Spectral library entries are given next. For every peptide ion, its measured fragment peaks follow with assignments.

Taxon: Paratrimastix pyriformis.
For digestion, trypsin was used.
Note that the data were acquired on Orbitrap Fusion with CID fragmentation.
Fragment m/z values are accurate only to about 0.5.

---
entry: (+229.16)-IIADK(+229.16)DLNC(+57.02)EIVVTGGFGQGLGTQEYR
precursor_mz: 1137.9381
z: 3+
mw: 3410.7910
masses: [557.66,558.42,642.36,671.64,751.46,753.29,754.26,802.18,816.33,858.59,872.19,872.79,873.45,914.14,922.41,923.43,924.27,925.18,971.43,972.30,1000.71,1002.27,1013.47,1014.20,1022.29,1023.27,1035.71,1042.20,1051.45,1073.29,1076.53,1079.81,1091.01,1096.58,1102.30,1108.61,1109.60,1114.97,1181.76,1245.83,1256.71,1265.89,1312.81,1313.64,1331.07,1369.74,1370.69,1371.59,1377.90,1386.65,1470.71,1471.83,1472.76,1473.65,1536.09,1538.60,1569.90,1570.80,1571.96,1620.78,1628.70,1630.30,1668.84,1669.95]
heights: [17,19,12,9,12,14,12,9,59,8,28,52,28,9,100,23,11,12,19,62,9,10,14,9,20,14,7,6,14,7,9,13,7,7,11,22,11,9,10,15,9,8,13,12,16,33,41,10,7,24,34,28,15,10,8,13,19,20,10,7,14,14,9,11]
ann: [null,null,"b4","b8^2","b9^2","y6",null,null,"b10^2",null,null,"b11^2",null,null,"b12^2",null,null,null,null,null,null,null,null,null,"b14^2",null,null,null,"y9",null,null,null,null,"b6-18",null,"y10","y10+i",null,null,null,null,null,"y12","y12+i",null,"y13",null,null,null,null,"y14","y14+i",null,null,null,null,"y15","y15+i",null,null,null,null,"y16","y16+i"]
Match probability: 99%

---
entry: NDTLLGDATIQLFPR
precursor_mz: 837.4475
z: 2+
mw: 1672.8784
masses: [272.19,273.02,313.14,331.20,419.33,420.25,422.60,423.46,426.23,427.17,444.13,532.23,533.33,540.20,557.19,558.24,660.34,661.37,686.44,723.35,724.22,729.28,744.78,773.42,774.45,782.09,800.26,801.38,805.64,819.70,820.73,826.85,828.80,845.26,846.34,874.48,875.51,883.31,901.37,902.71,945.53,946.65,996.36,997.52,1014.52,1015.42,1060.54,1061.70,1117.61,1118.58,1119.39,1132.21,1142.67,1143.55,1230.80,1231.80,1237.69,1238.67,1255.78,1256.82,1344.87,1385.84,1402.77,1403.83]
heights: [29,10,14,8,64,19,9,9,14,11,11,15,10,6,20,12,51,36,7,7,9,9,9,19,11,6,12,8,11,6,11,17,31,6,7,16,21,9,15,16,17,22,15,31,10,12,12,23,52,100,8,7,9,14,17,41,8,16,15,44,11,13,10,37]
ann: ["y2",null,"b3-18","b3","y3","y3+i",null,null,"b4-18",null,"b4","y4",null,"b5-17","b5",null,"y5",null,null,"y13^2",null,"b7",null,"y6","y6+i",null,"b8","b8+i",null,null,null,null,"precursor-18^2",null,null,"y7",null,"b9-18","b9",null,"y8",null,null,null,"b10",null,"y9",null,"y10",null,null,null,"b11",null,"y11",null,"b12-18","b12-17","b12",null,null,null,"b13",null]
Match probability: 99%

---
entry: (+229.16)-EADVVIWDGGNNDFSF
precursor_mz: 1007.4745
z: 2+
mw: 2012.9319
masses: [359.25,545.27,644.23,742.49,743.38,744.41,750.46,775.56,782.55,800.27,807.78,817.58,818.23,838.41,845.52,849.43,850.38,855.94,856.73,858.98,867.61,869.09,872.22,873.03,874.15,881.48,883.08,883.82,906.32,915.15,915.84,916.46,924.96,950.30,955.26,972.40,973.54,989.79,1042.59,1043.59,1113.90,1114.74,1140.44,1141.43,1157.61,1158.47,1159.39,1164.66,1165.87,1214.71,1242.96,1266.95,1271.65,1272.65,1370.69,1378.92,1379.85,1385.74,1499.81,1614.84,1732.92,1734.00,1734.95,1736.08]
heights: [2,6,12,3,39,5,2,3,2,3,3,6,7,2,3,3,4,2,81,3,100,2,2,3,2,11,7,3,3,4,6,5,10,3,3,22,3,10,35,5,3,2,3,3,10,42,12,5,4,3,2,22,26,4,5,2,2,3,2,3,2,11,16,2]
ann: ["b1","b3","b4",null,"y6 or b5",null,null,null,null,"y7",null,null,null,"b6-18",null,null,null,null,"b6",null,null,null,null,null,null,null,null,null,null,null,null,null,null,null,"y9-17","y9","y9+i",null,"b7","b7+i",null,null,"y10-18","y10-17","b8","y10","y10+i",null,null,"b9",null,null,"b10","b10+i","y12",null,null,"b11","b12","b13",null,null,null,null]
Match probability: 99%

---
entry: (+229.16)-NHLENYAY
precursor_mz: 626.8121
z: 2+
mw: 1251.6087
masses: [278.15,349.13,362.25,410.66,416.13,419.23,420.18,478.11,481.23,486.74,487.80,491.95,500.69,501.49,513.74,522.26,527.62,536.28,545.09,594.57,603.89,609.20,618.01,723.29,837.36,1000.47,1071.48]
heights: [1,2,2,1,1,23,1,4,3,30,2,3,77,5,2,6,7,100,1,9,2,1,12,7,5,3,1]
ann: [null,null,"b4^2",null,"y3","b5^2",null,null,"b2",null,null,null,"b6^2",null,null,null,null,"b7^2",null,null,null,null,"precursor-18^2","b4","b5","b6","b7"]
Match probability: 99%

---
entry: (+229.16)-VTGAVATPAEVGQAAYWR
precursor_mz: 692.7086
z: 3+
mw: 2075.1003
masses: [269.28,298.21,361.16,376.23,384.18,415.46,497.35,509.55,518.23,519.06,524.22,525.28,528.70,538.16,539.25,540.33,554.96,563.61,564.26,595.18,598.25,604.34,613.62,624.09,624.79,639.19,642.18,652.30,656.00,657.18,658.37,666.39,674.87,681.07,682.19,684.07,705.00,713.69,728.38,729.67,741.65,761.44,764.51,767.36,768.37,770.23,777.19,794.35,797.07,811.21,829.79,837.92,843.06,847.43,851.16,852.02,858.86,883.36,951.26,952.03,1035.54,1043.43,1044.32,1247.75]
heights: [8,7,16,45,18,13,9,17,56,7,45,19,5,8,100,9,9,8,7,20,8,6,24,15,16,11,16,28,14,27,6,12,5,21,7,6,15,60,10,9,71,22,7,21,17,81,70,6,6,6,47,5,13,12,21,47,24,13,6,10,8,62,11,6]
ann: [null,"y4^2","y2",null,null,null,null,null,null,null,"y3","y3+i",null,null,null,null,"b10-18^2","b10^2",null,"y4",null,"b11-18^2","b11^2",null,"y11^2","b5-18","b12^2",null,null,"b5","b5+i","y5","y12^2",null,null,null,null,null,"b6",null,"b14^2",null,null,null,null,null,"b15^2","y6",null,null,null,null,null,null,"y7",null,"b16^2",null,null,null,null,null,null,"y11"]
Match probability: 99%